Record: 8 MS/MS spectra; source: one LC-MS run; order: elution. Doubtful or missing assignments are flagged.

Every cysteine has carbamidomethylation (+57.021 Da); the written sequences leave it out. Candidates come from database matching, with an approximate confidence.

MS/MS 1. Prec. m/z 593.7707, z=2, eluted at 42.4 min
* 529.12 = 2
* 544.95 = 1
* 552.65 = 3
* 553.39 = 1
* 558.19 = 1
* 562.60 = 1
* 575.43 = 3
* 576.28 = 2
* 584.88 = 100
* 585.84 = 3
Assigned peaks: 584.88 [parent-H2O++]
Best candidate: EPECIHVM[+15.9949]R, probability 90%

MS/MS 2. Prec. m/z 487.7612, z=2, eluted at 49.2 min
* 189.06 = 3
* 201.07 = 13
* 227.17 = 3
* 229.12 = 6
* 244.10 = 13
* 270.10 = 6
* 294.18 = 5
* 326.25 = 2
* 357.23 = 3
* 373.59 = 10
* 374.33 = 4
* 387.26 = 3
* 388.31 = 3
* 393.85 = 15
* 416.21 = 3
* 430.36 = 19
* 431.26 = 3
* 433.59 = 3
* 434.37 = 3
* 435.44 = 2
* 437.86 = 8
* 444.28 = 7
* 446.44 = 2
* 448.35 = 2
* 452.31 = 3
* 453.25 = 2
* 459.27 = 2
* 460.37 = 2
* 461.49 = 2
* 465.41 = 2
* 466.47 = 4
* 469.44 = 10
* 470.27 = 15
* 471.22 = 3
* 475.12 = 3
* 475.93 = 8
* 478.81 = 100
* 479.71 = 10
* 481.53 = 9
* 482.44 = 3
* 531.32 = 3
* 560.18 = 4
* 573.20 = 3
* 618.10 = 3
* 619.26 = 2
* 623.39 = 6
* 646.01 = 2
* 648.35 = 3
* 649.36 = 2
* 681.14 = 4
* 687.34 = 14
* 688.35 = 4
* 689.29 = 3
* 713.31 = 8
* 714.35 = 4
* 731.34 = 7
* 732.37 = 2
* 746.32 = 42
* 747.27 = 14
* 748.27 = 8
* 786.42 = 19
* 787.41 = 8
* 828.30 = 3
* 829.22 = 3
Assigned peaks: 189.06 [b2], 227.17 [y2-NH3], 244.10 [y2], 270.10 [b3-H2O], 357.23 [y3], 393.85 [y7++], 478.81 [parent-H2O++], 531.32 [b5], 687.34 [y6], 688.35 [y6 iso1], 713.31 [b7-H2O], 731.34 [b7], 732.37 [b7 iso1], 786.42 [y7], 787.41 [y7 iso1], 828.30 [b8]
Best candidate: STVNESLPK, probability 99%

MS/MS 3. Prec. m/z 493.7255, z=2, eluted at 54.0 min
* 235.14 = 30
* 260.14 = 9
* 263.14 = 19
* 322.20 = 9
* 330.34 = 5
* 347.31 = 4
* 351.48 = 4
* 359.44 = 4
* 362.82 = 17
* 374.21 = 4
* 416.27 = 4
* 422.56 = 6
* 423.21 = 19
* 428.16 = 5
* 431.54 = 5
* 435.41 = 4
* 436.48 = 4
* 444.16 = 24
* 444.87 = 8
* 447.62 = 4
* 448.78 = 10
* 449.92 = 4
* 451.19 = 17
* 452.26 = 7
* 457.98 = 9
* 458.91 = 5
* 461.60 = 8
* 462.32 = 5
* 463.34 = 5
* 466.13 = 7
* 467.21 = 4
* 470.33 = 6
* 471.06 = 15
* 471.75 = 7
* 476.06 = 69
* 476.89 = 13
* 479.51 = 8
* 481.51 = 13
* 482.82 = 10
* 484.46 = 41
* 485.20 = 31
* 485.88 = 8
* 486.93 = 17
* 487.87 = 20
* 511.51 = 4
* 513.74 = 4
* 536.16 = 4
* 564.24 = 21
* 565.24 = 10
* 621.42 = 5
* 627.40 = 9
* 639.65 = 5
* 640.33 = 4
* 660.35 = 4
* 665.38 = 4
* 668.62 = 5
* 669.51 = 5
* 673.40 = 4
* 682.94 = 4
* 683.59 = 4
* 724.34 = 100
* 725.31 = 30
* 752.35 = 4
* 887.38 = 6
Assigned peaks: 235.14 [a2], 263.14 [b2], 322.20 [y2], 362.82 [y5++], 423.21 [b3], 444.16 [y6++], 451.19 [y3], 452.26 [y3 iso1], 484.46 [parent-H2O++], 564.24 [y4], 565.24 [y4 iso1], 665.38 [b5], 724.34 [y5], 725.31 [y5 iso1], 887.38 [y6]
Best candidate: VYCLEM[+15.9949]R, probability 99%

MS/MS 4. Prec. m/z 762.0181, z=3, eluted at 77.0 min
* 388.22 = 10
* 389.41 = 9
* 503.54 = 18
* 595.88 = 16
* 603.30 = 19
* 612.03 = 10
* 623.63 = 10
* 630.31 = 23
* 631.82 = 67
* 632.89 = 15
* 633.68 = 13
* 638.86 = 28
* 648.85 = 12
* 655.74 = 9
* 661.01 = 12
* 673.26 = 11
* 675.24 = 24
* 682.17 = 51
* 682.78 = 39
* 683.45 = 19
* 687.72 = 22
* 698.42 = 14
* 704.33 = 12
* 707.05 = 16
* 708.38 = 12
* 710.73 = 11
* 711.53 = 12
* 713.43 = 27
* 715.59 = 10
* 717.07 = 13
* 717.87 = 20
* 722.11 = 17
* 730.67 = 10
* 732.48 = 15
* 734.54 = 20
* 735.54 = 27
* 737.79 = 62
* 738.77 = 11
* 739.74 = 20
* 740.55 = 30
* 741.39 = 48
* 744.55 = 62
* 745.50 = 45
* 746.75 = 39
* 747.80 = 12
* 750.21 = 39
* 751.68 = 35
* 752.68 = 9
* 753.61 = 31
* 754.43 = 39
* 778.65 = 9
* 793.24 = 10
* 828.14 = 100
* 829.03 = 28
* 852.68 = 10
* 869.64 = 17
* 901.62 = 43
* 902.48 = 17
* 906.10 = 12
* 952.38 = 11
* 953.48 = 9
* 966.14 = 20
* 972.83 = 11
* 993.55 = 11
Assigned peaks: 603.30 [y10++], 630.31 [b5], 631.82 [y11++], 682.17 [y12++], 753.61 [b13++], 793.24 [b6], 828.14 [y14++], 901.62 [y15++], 966.14 [y16++]
Best candidate: [-17.0265]-QLEEM[+15.9949]YQTGSLNLHNQSHR, probability 99%

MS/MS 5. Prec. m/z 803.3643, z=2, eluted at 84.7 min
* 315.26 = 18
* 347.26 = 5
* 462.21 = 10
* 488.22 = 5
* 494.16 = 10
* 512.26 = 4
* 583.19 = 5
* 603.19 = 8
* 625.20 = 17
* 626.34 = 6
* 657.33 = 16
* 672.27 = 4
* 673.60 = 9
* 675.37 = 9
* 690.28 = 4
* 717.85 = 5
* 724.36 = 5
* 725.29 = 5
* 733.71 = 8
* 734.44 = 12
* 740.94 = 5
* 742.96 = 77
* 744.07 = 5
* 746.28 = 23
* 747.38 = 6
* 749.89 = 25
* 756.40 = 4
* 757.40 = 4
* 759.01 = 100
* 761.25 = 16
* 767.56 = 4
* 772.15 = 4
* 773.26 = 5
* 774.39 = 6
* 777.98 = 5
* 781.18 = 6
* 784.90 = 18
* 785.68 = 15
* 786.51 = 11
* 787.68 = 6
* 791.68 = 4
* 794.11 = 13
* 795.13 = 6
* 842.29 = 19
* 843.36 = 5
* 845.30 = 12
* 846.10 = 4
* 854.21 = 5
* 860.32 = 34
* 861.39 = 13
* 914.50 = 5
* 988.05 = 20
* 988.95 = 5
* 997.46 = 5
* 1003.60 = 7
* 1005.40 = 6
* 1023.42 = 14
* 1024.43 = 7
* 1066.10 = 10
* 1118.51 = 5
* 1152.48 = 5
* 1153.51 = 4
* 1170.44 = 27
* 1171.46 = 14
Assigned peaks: 583.19 [y5], 673.60 [y13++], 794.11 [parent-H2O++], 914.50 [y8], 1005.40 [b10-H2O], 1023.42 [b10], 1024.43 [b10 iso1], 1152.48 [b11-H2O], 1170.44 [b11]
Best candidate: MESSGSLFPSFSSSR, probability 75%; else none of these, probability 25%

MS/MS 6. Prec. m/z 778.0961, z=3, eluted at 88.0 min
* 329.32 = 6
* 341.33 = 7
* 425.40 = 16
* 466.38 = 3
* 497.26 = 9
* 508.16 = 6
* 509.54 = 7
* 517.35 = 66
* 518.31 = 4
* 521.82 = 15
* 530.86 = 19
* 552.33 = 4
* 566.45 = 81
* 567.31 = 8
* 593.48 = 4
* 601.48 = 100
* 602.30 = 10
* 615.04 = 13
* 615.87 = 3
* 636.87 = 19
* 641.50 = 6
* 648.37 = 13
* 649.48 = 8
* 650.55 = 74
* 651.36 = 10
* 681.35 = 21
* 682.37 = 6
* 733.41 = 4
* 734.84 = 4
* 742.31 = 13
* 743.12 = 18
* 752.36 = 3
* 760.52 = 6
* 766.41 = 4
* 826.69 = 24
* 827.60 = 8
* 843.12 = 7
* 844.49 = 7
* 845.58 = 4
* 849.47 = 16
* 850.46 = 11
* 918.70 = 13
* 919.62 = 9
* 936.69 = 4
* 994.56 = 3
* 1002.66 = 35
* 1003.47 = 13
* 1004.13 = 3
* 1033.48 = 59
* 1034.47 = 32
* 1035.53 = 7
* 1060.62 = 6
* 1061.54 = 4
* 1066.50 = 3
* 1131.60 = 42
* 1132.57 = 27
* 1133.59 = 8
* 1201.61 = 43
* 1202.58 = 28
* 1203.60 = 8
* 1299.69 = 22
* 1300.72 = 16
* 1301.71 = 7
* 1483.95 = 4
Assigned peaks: 341.33 [y7++], 425.40 [y9++], 466.38 [b9++], 497.26 [y5], 517.35 [y11++ or b5-H2O], 530.86 [b10++], 566.45 [b11++], 601.48 [y13++], 615.04 [b12++], 636.87 [y14++], 641.50 [b13-H2O++], 648.37 [b6], 650.55 [b13++], 681.35 [y7], 682.37 [y7 iso1], 733.41 [b15-H2O++], 742.31 [b15++], 752.36 [y8], 826.69 [b17++], 843.12 [y18++], 844.49 [b8], 845.58 [b8 iso1], 849.47 [y9], 850.46 [y9 iso1], 918.70 [b19++], 1002.66 [b21++], 1033.48 [y11], 1034.47 [y11 iso1], 1060.62 [b10], 1061.54 [b10 iso1], 1131.60 [b11], 1132.57 [b11 iso1], 1201.61 [y13], 1202.58 [y13 iso1], 1299.69 [b13], 1300.72 [b13 iso1]
Best candidate: RPLPALPVSEAPAPSPAPSPAPGR, probability 99%

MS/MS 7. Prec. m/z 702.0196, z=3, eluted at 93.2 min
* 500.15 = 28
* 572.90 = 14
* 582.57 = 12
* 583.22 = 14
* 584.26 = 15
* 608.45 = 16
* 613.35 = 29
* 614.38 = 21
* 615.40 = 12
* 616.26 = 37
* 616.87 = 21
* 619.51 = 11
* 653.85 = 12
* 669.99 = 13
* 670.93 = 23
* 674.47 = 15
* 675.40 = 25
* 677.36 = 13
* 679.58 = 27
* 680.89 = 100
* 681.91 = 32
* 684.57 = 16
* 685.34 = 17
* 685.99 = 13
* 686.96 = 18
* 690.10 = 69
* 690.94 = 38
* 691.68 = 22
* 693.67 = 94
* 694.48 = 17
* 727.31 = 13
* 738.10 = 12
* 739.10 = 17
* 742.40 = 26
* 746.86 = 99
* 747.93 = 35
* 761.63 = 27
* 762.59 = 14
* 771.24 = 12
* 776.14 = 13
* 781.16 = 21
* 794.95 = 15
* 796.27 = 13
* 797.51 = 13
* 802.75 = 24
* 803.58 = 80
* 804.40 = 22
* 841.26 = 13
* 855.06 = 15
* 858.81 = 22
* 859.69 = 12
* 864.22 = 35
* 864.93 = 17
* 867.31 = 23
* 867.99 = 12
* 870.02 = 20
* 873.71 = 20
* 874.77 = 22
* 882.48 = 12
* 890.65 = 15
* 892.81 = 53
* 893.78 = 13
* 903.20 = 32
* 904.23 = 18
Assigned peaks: 500.15 [b4], 583.22 [y5], 613.35 [b5], 616.26 [y11++ or y16+++], 619.51 [b10++], 690.10 [y12++], 746.86 [y13++], 796.27 [y7], 867.31 [y8]
Best candidate: [-17.0265]-QM[+15.9949]LQLLM[+15.9949]NHLANVANNHK, probability 85%; else none of these, probability 15%

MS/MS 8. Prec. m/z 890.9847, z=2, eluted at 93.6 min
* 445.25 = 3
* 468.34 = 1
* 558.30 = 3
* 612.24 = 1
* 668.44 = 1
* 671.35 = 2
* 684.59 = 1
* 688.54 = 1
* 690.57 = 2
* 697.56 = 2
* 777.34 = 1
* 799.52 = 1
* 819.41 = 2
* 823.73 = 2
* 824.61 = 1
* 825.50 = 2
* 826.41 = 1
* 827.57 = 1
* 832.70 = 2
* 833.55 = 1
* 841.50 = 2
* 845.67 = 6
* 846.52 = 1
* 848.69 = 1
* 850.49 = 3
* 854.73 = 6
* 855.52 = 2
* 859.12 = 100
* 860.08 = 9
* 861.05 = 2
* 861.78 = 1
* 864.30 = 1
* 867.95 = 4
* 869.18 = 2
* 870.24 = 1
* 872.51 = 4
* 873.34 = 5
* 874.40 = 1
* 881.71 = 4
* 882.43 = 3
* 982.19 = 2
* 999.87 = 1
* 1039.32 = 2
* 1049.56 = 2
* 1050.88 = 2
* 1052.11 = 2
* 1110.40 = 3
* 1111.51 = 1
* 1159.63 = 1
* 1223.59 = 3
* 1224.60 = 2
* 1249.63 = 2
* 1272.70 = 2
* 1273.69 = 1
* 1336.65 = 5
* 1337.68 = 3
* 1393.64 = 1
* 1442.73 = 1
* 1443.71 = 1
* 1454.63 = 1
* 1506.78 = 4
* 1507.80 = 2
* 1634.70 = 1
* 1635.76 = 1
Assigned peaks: 445.25 [y4], 558.30 [y5], 819.41 [b7], 1049.56 [y9], 1110.40 [b9], 1111.51 [b9 iso1], 1223.59 [b10], 1224.60 [b10 iso1], 1249.63 [y11], 1336.65 [b11], 1337.68 [b11 iso1], 1506.78 [b13], 1507.80 [b13 iso1]
Best candidate: M[+15.9949]RVESLSYQLLGLQK, probability 90%

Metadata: Organism: Mus musculus. Conditions of this sample: material: brain HA immunoprecipitate, HA-MOP gel band; genotype: HA-MOP knock-in (HA-tagged Oprm1); treatment: etonitazene; dose: 30 µg/kg i.p; time: 30 min; extract: anti-HA immunoprecipitation, in-gel tryptic digest. Cleavage enzyme: trypsin. Note that the data were acquired on LTQ Orbitrap Velos with CID fragmentation. The fragment scans are low resolution (about ±0.5 m/z).